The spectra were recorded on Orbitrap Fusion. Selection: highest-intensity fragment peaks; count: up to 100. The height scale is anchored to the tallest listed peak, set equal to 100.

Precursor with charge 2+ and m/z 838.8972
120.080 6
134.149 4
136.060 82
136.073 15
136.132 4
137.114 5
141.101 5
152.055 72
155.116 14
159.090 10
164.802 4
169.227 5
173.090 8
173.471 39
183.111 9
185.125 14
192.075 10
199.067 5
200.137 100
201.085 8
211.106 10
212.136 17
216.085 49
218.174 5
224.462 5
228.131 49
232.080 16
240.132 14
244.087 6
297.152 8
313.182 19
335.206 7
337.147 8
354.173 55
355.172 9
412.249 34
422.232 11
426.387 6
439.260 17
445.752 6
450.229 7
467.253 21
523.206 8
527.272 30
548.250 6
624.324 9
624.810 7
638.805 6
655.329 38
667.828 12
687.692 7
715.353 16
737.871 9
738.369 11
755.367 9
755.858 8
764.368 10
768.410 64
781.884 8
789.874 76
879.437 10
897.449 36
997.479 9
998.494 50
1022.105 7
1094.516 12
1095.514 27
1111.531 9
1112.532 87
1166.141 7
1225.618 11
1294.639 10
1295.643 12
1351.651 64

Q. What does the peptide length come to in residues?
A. 14 residues long.

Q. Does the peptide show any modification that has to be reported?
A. Yes. To be listed: phosphorylation on S4 and a heavy SILAC label on R14.

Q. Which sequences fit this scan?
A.
* NLGS[+79.9663]INTELQDVQR[+10.0083], 99%

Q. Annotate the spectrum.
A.
  185.125 y1 +R[+10.0083]
  313.182 y2 +Q
  412.249 y3 +V
  527.272 y4 +D
  655.329 y5 +Q
  768.410 y6 +L
  897.449 y7 +E
  998.494 y8 +T
  1112.532 y9 +N
  1225.618 y10 +I
  228.131 b2 +NL
  879.437 y7-H2O
  1094.516 y9-H2O
  1095.514 y9-NH3
  548.250 y9-NH3++
  1294.639 y11-H3PO4
  1351.651 y12-H3PO4
  211.106 b2-NH3
  354.173 b4-H3PO4
  467.253 b5-H3PO4
  200.137 a2
  244.087 int QD
  355.172 b4-H3PO4 iso1
  1295.643 y11-H3PO4 iso1

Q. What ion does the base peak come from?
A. It is a2 at m/z 200.137: the first 2 residues (NL), charge 1+, minus CO.

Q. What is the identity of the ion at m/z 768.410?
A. The peak at m/z 768.410 comes from y6, that is, the last 6 residues (LQDVQR), charge 1+.

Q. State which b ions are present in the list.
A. b2.